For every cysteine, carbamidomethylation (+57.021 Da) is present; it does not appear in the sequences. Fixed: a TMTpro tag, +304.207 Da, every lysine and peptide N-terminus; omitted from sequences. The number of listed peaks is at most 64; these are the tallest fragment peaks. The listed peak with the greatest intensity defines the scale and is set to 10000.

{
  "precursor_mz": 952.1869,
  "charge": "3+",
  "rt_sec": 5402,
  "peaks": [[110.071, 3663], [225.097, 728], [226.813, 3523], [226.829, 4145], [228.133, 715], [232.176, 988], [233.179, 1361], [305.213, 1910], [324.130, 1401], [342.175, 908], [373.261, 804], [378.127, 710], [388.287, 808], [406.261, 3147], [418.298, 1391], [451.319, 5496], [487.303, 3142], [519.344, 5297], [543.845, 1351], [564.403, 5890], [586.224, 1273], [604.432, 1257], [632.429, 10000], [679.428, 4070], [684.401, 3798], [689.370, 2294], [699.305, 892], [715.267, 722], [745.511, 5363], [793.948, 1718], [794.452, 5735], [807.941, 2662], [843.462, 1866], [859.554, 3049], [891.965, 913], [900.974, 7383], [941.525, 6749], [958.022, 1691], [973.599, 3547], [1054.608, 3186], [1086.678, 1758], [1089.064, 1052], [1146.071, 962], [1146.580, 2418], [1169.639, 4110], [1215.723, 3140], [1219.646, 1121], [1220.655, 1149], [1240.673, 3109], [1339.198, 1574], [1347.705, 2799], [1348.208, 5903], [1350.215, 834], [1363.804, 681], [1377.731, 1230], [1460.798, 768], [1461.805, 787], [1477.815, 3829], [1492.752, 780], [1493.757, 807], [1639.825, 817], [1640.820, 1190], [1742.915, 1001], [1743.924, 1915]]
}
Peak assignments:
| m/z | ion |
|---|---|
| 110.07 | immonium H |
| 228.13 | internal-LN |
| 305.21 | cleaved tag |
| 324.13 | internal-DHA |
| 342.18 | internal-LNN |
| 378.13 | internal-FDD |
| 406.26 | b1 |
| 451.32 | y1 |
| 519.34 | b2 |
| 564.40 | y2 |
| 604.43 | a3 |
| 632.43 | b3 |
| 679.43 | y3 |
| 689.37 | y9^2+ |
| 745.51 | b4 |
| 794.45 | y4 |
| 807.94 | b11^2+ |
| 843.46 | b12^2+ |
| 859.55 | b5 |
| 891.97 | b13-H2O^2+ |
| 900.97 | b13^2+ |
| 941.53 | y5 |
| 973.60 | b6 |
| 1054.61 | y6 |
| 1086.68 | b7 |
| 1146.07 | b17^2+ |
| 1146.58 | b17^2+ isotope |
| 1169.64 | y7 |
| 1215.72 | b8 |
| 1240.67 | y8 |
| 1377.73 | y9 |
| 1460.80 | b10-NH3 |
| 1461.81 | b10-NH3 isotope |
| 1477.82 | b10 |
| 1492.75 | y10 |
| 1493.76 | y10 isotope |
| 1639.83 | y11 |
| 1640.82 | y11 isotope |
Proposed peptide: TLILNNLEFDHADIFDDLK
Estimated confidence: very high, 99%
Modifications: only the fixed ones; Formula: C118[13C]14H206N26[15N]4O39; Precursor error: -0.7 ppm; Share of listed intensity explained: 71%; Cleavages seen: 18 of 18; Neutral mass: 2853.539 Da

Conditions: Enzymatic digestion was performed using trypsin. Spectra from Orbitrap Fusion Lumos.